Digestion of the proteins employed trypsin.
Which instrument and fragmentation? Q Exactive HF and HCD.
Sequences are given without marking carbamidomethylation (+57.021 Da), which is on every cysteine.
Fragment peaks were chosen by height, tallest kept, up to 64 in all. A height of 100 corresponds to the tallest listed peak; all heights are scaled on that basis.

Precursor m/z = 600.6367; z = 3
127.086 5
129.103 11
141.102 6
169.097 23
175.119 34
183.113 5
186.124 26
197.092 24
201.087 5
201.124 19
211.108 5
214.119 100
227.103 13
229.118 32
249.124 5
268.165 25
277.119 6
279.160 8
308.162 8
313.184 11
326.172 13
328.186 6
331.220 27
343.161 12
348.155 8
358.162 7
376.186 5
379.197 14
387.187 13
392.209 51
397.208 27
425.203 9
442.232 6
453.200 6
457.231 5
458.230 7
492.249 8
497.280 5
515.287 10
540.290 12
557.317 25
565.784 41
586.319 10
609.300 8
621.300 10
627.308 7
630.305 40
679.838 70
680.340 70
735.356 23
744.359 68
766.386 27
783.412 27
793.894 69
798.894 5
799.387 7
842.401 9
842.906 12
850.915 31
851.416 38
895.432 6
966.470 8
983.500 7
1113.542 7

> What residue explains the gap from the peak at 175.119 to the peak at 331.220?
The distance between the peaks is 156.101, which fits the residue mass of arginine (R), 156.101.

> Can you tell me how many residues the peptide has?
15 amino acid residues.

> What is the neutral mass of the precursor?
First m/z − 1.00728, then × 3: 1798.888 Da.

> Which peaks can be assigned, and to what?
175.119 y1 | 186.124 a2 | 197.092 b2-NH3 | 201.087 int(AE) | 201.124 int(VE-CO) | 211.108 int(VE-H2O) | 214.119 b2 | 227.103 int(EP) | 229.118 int(VE) | 249.124 int(EF-CO) | 277.119 int(EF) | 279.160 y4(2+) | 313.184 b3 | 328.186 int(VEV) | 331.220 y2 | 343.161 int(NVE) | 348.155 int(EFA) | 358.162 int(EVE) | 376.186 int(VEF) | 392.209 y6(2+) | 425.203 b4-NH3 | 442.232 b4 | 453.200 int(EPEP) | 457.231 int(VEVE) | 492.249 y8(2+) | 540.290 y4-NH3 | 557.317 y4 | 565.784 y9(2+) | 609.300 int(PEPER) | 621.300 y10-H2O(2+) | 630.305 y10(2+) | 679.838 y11(2+) | 680.340 y11(2+) isotope | 735.356 y12-H2O(2+) | 744.359 y12(2+) | 766.386 y6-NH3 | 783.412 y6 | 793.894 y13(2+) | 842.401 y14-NH3(2+) | 842.906 y14-NH3(2+) isotope | 850.915 y14(2+) | 851.416 y14(2+) isotope | 895.432 y7-NH3 | 966.470 y8-NH3 | 1113.542 y9-NH3

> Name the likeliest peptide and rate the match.
1. VNVEVEFAEPEPERR | 0.99

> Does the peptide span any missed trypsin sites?
No cut occurred after R14, so the count is 1.

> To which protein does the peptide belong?
Titin (A0A8D0P1X1), residues 1595 to 1609; the same sequence is also encoded elsewhere (other genes: 31).

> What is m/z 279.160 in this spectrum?
Identity of m/z 279.160: y4(2+) - the last 4 residues (PERR), charge 2+.

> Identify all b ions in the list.
b2, b3 and b4.